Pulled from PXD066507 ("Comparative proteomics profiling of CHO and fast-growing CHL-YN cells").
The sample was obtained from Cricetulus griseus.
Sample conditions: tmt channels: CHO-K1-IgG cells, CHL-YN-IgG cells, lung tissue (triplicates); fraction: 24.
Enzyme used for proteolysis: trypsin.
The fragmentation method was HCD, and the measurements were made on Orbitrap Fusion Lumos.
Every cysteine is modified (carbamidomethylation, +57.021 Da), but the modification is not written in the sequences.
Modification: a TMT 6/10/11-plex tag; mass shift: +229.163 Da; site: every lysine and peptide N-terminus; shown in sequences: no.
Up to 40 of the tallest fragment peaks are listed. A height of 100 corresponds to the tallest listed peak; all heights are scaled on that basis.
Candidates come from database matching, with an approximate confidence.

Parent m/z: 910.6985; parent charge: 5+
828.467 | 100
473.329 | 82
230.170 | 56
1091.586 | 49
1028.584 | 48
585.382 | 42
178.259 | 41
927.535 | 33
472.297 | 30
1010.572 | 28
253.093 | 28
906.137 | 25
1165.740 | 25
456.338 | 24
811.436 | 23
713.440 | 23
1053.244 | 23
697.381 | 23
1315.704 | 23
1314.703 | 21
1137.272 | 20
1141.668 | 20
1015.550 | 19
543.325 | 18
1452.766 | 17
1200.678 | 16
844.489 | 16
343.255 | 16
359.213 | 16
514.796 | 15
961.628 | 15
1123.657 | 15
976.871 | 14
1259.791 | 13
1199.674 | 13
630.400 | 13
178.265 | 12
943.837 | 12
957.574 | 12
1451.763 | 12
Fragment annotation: 230.170 (tag ion); 253.093 (int(HD)); 359.213 (b1); 472.297 (b2); 473.329 (y2); 585.382 (b3); 630.400 (y7++); 697.381 (b10++); 713.440 (b4); 811.436 (b12++); 828.467 (b5); 927.535 (b6); 961.628 (y4); 976.871 (y23+++); 1010.572 (b7-H2O); 1028.584 (b7); 1123.657 (b8-H2O); 1141.668 (b8); 1259.791 (y7)
Rank 1: EIIQDVTLHDLDVANARPQGGQDILSMMGQLMKPK, 90%
Modified residues: only the fixed ones
Monoisotopic mass: 4548.4475 Da
Mass error: +1.9 ppm
Bond coverage: 13 of 34
From protein: RuvB-like helicase (Ruvbl1, G3HIC5)
Location: 233-267
Precursor neutral mass: 4548.456 Da